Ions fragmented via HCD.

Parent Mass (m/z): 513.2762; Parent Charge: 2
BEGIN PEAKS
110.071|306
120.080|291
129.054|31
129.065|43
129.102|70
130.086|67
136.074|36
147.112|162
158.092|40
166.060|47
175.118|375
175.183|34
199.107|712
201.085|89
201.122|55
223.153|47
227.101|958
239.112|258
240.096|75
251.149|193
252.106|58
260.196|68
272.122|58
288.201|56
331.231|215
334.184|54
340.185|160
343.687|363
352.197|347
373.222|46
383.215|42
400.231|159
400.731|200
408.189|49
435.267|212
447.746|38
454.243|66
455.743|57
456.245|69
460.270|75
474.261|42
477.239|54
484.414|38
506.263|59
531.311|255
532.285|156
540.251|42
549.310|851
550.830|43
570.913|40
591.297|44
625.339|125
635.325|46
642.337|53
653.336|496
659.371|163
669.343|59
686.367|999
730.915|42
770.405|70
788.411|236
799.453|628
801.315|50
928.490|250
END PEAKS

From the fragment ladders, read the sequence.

The precursor at m/z 513.2762 with charge 2+ has a neutral mass of 1024.538 Da.

The y series is read from the C-terminus and starts from water plus a proton (19.018):
y1 175.118: +156.100 = R
y2 288.201: +113.083 = L/I
y3 435.267: +147.066 = F
y4 549.310: +114.043 = N
y5 686.367: +137.057 = H
y6 799.453: +113.086 = L/I
y7 928.490: +129.037 = E
From the end of the y ladder to the whole peptide (MH+): 97.06 = P

The b series goes from the N-terminus, and its starting value is a proton (1.007):
b2 227.101: +226.094 = a gap (could be E + P, in either order)
b3 340.185: +113.084 = L/I
b4 477.239: +137.054 = H

The peptide matched here is PELHNFLR; its mass is calculated as 1024.545 Da. The mass differences alone cannot distinguish L from I.

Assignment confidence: 99%
Peak labels:
  686.367 y5
  227.101 b2
  549.310 y4
  199.107 a2
  799.453 y6
  175.118 y1
  343.687 y5++
  110.071 imm(H)
  120.080 imm(F)
  928.490 y7
  435.267 y3
  251.149 internal LH
  340.185 b3
  400.231 y6++
  532.285 y4-NH3
  456.245 y7-NH3++
  669.343 y5-NH3
  252.106 internal HN
  455.743 y7-H2O++
  288.201 y2
  477.239 b4
  223.153 internal LH-CO
  158.092 y1-NH3